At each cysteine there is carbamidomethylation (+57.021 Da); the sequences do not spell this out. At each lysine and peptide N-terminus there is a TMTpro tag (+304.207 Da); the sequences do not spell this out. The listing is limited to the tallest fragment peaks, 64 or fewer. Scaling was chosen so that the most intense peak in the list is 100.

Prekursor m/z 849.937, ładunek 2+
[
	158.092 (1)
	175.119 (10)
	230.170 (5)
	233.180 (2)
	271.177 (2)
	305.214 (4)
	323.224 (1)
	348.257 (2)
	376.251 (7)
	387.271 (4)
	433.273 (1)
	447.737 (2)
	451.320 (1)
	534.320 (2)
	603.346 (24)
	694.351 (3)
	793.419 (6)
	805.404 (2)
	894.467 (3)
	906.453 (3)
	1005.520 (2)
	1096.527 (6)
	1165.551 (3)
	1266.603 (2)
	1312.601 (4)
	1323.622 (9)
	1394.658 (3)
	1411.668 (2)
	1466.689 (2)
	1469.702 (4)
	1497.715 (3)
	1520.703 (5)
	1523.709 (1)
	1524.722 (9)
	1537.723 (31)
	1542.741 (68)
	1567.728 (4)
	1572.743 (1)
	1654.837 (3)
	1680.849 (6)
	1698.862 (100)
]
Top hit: AGTCVTSDSEVIR, high, 99%
Formula: C63[13C]7H120N18[15N]2O26S
Monoisotopic mass: 1697.8579 Da
Intensity explained: 57%
Cleavages seen: 10 of 12
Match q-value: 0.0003
Taxon: Python bivittatus
Residues the ladder does not order: S7-D8, S9-E10
Assignments: y1-NH3 at 158.092 | y1 at 175.119 | y2-NH3 at 271.177 | cleaved tag at 305.214 | a1 at 348.257 | b1 at 376.251 | y3 at 387.271 | b2 at 433.273 | b3 at 534.320 | y5 at 603.346 | b4 at 694.351 | b5 at 793.419 | y7 at 805.404 | b6 at 894.467 | y8 at 906.453 | y9 at 1005.520 | b8 at 1096.527 | y10 at 1165.551 | y11 at 1266.603 | b10 at 1312.601 | y12 at 1323.622 | b11 at 1411.668 | p at 1698.862

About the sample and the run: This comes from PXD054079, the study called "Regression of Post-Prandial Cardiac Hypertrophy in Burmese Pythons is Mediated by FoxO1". The sample originates from Python bivittatus. Enzyme: trypsin. Which instrument? Q Exactive HF-X. Note that fragments of known charge are reported as if singly charged.